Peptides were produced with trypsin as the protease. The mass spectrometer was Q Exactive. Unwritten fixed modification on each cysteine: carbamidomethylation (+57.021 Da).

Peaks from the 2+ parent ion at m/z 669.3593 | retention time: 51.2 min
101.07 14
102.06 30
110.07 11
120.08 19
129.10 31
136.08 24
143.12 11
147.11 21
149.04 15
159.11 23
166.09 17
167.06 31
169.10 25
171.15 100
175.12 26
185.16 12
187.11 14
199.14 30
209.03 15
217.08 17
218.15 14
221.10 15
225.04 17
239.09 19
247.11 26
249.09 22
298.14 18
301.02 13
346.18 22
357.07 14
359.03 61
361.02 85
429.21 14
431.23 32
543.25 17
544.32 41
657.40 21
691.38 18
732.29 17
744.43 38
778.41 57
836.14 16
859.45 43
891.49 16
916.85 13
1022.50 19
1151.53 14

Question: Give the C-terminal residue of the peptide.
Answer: Lysine [K].

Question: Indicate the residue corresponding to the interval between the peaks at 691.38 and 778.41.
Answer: Observed difference: 87.03. Matching residue: serine (S). Residue mass: 87.03.

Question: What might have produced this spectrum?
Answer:
#1 VVM(+15.99)TLSGAMTIAK, probability 99%

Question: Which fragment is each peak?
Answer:
147.11 → y1
218.15 → y2
691.38 → y7
778.41 → y8
891.49 → y9
199.14 → b2
346.18 → b3
129.10 → y1-18
429.21 → b4-18
171.15 → a2